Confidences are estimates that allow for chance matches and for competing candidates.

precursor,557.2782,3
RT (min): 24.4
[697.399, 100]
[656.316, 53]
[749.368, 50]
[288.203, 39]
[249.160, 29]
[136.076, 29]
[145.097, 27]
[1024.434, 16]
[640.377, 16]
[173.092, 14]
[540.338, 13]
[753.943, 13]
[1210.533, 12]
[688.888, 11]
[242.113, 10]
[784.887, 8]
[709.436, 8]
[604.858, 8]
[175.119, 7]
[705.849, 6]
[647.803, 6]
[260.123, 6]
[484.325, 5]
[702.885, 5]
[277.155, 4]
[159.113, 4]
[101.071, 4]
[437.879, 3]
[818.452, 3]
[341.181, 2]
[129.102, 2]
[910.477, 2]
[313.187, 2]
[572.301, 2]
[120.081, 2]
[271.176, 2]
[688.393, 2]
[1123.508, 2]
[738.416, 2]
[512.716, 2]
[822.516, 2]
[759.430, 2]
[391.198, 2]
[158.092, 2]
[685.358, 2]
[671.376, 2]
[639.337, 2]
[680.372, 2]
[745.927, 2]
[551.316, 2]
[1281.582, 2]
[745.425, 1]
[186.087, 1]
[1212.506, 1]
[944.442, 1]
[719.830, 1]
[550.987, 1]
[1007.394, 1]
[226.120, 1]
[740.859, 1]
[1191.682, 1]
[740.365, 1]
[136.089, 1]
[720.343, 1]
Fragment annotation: y1 (175.119), y2 (288.203), y10^2+ (656.316), y11^2+ (705.849), y12^2+ (749.368), y13^2+ (784.887), b2 (173.092), b3 (260.123), y1-NH3 (158.092), y2-NH3 (271.176), y10-NH3^2+ (647.803), y12-H2O^2+ (740.365), y12-NH3^2+ (740.859), b3-H2O (242.113), b4-H2O (341.181), a2 (145.097), imm(F) (120.081), imm(Y) (136.076)
Potential peptides:
1. TASVPNRGC[Propionamide]YFDLR	70%
2. anything else	30%

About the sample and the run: In terms of species, the sample is from Akkermansia muciniphila ATCC BAA-835. The sample: strain: MucT (ATCC BAA-835); material: cells; medium: basal medium; treatment: vehicle control; time: 21 h. Enzyme: trypsin. For these measurements the instrument was Orbitrap Exploris 480 and fragmentation was done by HCD.